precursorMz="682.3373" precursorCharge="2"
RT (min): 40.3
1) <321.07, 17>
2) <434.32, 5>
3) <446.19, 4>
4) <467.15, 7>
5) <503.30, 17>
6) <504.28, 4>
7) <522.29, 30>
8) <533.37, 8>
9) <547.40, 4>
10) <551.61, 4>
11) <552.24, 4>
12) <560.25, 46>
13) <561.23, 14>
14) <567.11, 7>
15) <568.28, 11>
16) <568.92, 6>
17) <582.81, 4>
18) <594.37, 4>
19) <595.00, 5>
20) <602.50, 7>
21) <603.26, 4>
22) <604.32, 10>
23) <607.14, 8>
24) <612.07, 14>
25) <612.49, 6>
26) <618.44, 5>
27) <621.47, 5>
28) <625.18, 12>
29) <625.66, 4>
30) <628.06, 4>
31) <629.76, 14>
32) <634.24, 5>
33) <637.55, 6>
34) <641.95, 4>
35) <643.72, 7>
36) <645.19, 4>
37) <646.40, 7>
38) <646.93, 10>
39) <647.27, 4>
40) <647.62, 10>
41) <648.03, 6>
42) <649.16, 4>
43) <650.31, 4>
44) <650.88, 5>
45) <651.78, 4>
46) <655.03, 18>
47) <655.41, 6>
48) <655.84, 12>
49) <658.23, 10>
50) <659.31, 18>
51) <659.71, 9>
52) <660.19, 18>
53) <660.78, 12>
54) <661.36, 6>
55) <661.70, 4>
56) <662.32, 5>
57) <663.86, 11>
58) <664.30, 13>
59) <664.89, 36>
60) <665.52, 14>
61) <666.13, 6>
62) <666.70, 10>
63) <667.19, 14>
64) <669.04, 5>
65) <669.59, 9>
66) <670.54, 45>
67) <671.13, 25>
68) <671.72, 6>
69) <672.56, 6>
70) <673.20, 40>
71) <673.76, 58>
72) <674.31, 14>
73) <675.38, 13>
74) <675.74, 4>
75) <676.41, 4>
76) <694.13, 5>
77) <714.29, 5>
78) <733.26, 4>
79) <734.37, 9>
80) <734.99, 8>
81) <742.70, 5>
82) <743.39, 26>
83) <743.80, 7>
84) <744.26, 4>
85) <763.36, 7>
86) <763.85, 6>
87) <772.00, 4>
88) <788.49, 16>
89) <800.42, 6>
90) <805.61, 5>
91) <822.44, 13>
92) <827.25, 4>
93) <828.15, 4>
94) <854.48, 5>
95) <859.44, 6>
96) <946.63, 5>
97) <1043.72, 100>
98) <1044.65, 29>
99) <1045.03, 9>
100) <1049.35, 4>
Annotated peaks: 434.32: y3 +MKR, 533.37: y4 +V, 604.32: y5 +A, 788.49: y7 +LA, 859.44: y8 +A, 946.63: y9 +S, 1043.72: y10 +P, 522.29: y10^2+, 321.07: b2 +C(+57.02)C(+57.02), 671.13: b6-18, 673.76: precursor-18^2+, 1044.65: y10 13C
Best candidate: C(+57.02)C(+57.02)PSALAAVMKR
Confidence in the match: 99%
Modifications: carbamidomethylation on C1 and carbamidomethylation on C2 | Cleavages seen: 7 of 11 | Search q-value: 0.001 | Organism: Arabidopsis thaliana | Observed mass: 1362.660 Da

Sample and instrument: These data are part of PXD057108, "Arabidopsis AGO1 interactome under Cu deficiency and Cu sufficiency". Sampled organism(s): Arabidopsis thaliana. The study searches for proteins interacting with ARGONAUTE 1 (AGO1) in Arabidopsis seedlings grown under copper deficiency or copper sufficiency. Twin-Strep-tagged AGO1 complexes from independent transgenic lines were affinity purified and identified by tandem MS, with a TST-GFP line as a control for nonspecific binding. Recorded for this sample: strain: Col-0; material: seedlings; time: 12 days growth; extract: Strep-Tactin affinity purification of TST-AGO1 complexes. Enzyme: trypsin. Fragmentation: CID; instrument: Orbitrap Fusion. The fragment scans are low resolution (about ±0.5 m/z).